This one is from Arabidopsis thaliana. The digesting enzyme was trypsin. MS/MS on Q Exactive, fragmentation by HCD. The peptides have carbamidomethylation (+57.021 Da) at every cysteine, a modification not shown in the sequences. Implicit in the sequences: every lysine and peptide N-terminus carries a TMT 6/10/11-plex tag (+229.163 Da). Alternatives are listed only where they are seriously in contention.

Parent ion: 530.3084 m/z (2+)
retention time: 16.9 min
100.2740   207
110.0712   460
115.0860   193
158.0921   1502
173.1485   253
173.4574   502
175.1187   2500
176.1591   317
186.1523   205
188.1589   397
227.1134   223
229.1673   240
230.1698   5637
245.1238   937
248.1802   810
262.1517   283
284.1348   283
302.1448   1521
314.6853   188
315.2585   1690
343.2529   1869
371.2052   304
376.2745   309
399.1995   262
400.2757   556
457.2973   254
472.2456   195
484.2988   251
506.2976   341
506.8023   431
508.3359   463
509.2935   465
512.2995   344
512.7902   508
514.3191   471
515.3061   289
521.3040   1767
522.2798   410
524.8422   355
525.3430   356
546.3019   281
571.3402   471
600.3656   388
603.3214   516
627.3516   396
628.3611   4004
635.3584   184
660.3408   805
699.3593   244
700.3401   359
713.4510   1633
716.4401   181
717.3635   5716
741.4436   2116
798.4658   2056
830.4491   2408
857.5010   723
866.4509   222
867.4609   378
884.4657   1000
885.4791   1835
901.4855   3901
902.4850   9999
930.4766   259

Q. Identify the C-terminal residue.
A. That is arginine (R).

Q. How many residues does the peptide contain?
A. Residue count: 10.

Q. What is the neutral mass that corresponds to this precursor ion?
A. 1058.602 Da, where the mass equals 2 times (m/z − 1.00728).

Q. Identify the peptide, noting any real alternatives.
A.
- LGGGGGLGSR | confident

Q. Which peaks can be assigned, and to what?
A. 158.0921 is y1-NH3 | 175.1187 is y1 | 230.1698 is whole tag | 245.1238 is y2-NH3 | 262.1517 is y2 | 302.1448 is y3-NH3 | 315.2585 is a1 | 343.2529 is b1 | 400.2757 is b2 | 457.2973 is b3 | 514.3191 is b4 | 521.3040 is precursor-H2O(2+) | 546.3019 is y6 | 571.3402 is b5 | 600.3656 is a6 | 603.3214 is y7 | 628.3611 is b6 | 660.3408 is y8 | 699.3593 is y9-H2O | 700.3401 is y9-NH3 | 713.4510 is a7 | 717.3635 is y9 | 741.4436 is b7 | 798.4658 is b8

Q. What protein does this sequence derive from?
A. Cysteine proteinase inhibitor 4 (CYS4, Q84WT8), residues 23 to 32 (other genes whose proteins hold it: 1).

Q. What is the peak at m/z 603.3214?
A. Assignment for m/z 603.3214: y7, i.e. the last 7 residues (GGGLGSR), charge 1+.